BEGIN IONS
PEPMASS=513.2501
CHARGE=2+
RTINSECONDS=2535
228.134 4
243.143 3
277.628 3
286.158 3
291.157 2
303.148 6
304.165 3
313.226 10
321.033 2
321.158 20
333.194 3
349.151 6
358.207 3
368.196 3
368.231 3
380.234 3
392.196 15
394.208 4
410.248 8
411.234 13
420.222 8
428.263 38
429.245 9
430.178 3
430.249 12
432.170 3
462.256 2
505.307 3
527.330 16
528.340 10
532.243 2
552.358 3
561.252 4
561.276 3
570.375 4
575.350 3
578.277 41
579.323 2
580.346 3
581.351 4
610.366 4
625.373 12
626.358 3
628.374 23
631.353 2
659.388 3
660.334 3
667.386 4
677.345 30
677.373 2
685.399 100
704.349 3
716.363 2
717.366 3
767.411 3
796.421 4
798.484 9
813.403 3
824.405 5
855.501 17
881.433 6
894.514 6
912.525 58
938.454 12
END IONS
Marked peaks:
y4: 578.277
y5: 677.345
y2: 321.158
y3: 392.196
y8: 938.454
y7: 881.433
b4: 349.151
y2-H2O: 303.148
y6: 824.405
y4-NH3: 561.252
internal GFV: 304.165
internal WAC[+71.0371]: 432.170
Putative IDs: {"SGGFVWAC[+71.0371]K": 0.99}
Monoisotopic mass: 1024.4800 Da | Share of listed intensity explained: 25% | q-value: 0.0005 | Precursor neutral mass: 1024.486 Da | Cleavage: one end was not made by the enzyme

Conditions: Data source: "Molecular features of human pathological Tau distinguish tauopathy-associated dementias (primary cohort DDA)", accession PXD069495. The origin of the sample is Homo sapiens. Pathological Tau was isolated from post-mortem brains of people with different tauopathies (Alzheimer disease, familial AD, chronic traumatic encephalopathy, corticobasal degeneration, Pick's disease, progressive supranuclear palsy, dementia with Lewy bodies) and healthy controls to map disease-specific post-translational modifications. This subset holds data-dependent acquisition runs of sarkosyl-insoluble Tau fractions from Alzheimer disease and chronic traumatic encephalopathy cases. Sample details: material: cerebral cortex; clinical group: chronic traumatic encephalopathy; extract: sarkosyl-insoluble fraction. Digested with trypsin. Acquisition was done on timsTOF Pro.